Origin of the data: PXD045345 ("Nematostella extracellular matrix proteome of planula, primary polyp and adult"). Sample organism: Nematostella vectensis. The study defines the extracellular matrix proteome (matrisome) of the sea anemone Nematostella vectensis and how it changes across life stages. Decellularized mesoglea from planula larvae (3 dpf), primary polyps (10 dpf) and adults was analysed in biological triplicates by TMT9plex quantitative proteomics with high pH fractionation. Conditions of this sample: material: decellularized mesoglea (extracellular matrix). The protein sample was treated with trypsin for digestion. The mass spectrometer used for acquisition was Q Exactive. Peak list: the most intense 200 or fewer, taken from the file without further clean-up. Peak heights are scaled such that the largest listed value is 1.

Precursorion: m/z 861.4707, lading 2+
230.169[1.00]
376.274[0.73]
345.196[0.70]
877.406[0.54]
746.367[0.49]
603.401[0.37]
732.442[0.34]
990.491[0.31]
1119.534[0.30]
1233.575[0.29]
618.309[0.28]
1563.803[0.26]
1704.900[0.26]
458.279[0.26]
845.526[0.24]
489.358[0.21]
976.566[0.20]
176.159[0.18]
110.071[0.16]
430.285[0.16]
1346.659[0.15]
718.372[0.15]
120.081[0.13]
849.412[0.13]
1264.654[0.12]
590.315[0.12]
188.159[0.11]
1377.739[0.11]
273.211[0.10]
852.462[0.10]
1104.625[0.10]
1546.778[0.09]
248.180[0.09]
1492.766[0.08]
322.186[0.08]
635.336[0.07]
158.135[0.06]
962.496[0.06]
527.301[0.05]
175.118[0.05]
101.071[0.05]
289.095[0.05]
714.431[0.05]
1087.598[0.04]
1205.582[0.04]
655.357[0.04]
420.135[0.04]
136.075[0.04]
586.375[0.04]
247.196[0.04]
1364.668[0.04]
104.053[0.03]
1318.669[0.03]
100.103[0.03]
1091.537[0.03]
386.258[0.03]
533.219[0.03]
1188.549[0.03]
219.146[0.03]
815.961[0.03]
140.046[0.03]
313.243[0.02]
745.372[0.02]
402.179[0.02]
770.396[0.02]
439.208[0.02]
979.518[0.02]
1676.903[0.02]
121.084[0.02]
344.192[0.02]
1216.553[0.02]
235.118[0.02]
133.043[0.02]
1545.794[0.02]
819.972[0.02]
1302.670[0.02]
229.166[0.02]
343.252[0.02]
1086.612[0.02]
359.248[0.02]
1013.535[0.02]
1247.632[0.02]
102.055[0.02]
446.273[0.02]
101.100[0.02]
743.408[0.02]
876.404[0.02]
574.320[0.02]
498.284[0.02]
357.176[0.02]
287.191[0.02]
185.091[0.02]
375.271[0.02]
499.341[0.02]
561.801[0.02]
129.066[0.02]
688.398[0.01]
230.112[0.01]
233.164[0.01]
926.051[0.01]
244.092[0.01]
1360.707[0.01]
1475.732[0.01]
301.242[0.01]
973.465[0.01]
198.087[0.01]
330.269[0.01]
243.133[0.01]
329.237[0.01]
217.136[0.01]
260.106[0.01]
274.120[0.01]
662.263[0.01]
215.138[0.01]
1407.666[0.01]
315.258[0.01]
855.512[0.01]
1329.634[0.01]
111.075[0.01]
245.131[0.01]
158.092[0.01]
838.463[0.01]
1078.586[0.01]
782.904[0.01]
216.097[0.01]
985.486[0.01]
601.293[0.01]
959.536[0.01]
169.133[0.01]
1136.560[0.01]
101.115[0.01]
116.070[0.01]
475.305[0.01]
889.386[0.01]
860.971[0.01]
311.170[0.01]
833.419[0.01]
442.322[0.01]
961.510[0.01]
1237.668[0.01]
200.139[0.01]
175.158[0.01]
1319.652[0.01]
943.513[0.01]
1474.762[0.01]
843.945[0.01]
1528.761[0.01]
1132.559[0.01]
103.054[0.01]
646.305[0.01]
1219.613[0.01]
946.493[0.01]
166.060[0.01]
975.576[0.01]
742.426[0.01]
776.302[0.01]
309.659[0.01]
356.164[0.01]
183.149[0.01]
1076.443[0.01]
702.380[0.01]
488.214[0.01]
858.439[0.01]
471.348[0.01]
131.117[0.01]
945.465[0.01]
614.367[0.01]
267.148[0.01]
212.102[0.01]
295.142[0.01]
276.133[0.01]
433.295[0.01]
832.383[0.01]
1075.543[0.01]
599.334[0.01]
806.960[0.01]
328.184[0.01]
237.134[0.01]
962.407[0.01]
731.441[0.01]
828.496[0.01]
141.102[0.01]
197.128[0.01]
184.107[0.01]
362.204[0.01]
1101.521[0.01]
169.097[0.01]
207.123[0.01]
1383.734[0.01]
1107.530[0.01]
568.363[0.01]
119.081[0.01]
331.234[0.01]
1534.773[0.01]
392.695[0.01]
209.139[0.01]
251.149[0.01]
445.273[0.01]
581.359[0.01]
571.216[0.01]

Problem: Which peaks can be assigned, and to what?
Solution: 230.169 -> cleaved tag | 376.274 -> y1 | 345.196 -> b1 | 877.406 -> b5 | 746.367 -> b4 | 603.401 -> y3 | 732.442 -> y4 | 990.491 -> b6 | 1119.534 -> b7 | 1233.575 -> b8 | 618.309 -> b3 | 458.279 -> b2 | 845.526 -> y5 | 489.358 -> y2 | 976.566 -> y6 | 430.285 -> a2 | 1346.659 -> b9 | 718.372 -> a4 | 849.412 -> a5 | 1264.654 -> y8 | 590.315 -> a3 | 1377.739 -> y9 | 852.462 -> prec-H2O++ | 1104.625 -> y7 | 962.496 -> a6 | 101.071 -> immonium Q | 289.095 -> int C[Carbamidomethyl]Q | 714.431 -> y4-H2O | 1087.598 -> y7-NH3 | 1205.582 -> a8 | 420.135 -> int C[Carbamidomethyl]QM | 586.375 -> y3-NH3 | 104.053 -> immonium M | 1318.669 -> a9 | 1091.537 -> a7 | 533.219 -> int LC[Carbamidomethyl]QM | 402.179 -> int LC[Carbamidomethyl]Q | 1216.553 -> b8-NH3 | 133.043 -> immonium C(cam) | 1086.612 -> y7-H2O | 359.248 -> y1-NH3 | 1247.632 -> y8-NH3 | 102.055 -> immonium E | 357.176 -> int IEN | 244.092 -> int EN | 1360.707 -> y9-NH3 | 973.465 -> b6-NH3 | 243.133 -> int IE | 217.136 -> int MI-CO | 260.106 -> int QM | 274.120 -> int LC[Carbamidomethyl] | 215.138 -> int IE-CO | 1329.634 -> b9-NH3 | 245.131 -> int MI | 216.097 -> int EN-CO | 959.536 -> y6-NH3 | 488.214 -> int MIEN | 471.348 -> y2-H2O | 828.496 -> y5-NH3 | 1101.521 -> b7-H2O

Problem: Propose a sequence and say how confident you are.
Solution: [TMT6plex]-DLC[Carbamidomethyl]QMIENIK[TMT6plex], probability 0.99

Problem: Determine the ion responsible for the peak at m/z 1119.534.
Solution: mz=1119.534; ion=b7; description=the first 7 residues (DLCQMIE), charge 1+

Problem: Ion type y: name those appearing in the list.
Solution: y1, y2, y3, y4, y5, y6, y7, y8 and y9.

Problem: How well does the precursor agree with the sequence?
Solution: m/z (calc) = 861.4702; error = +0.6 ppm.

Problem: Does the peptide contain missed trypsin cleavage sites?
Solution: No.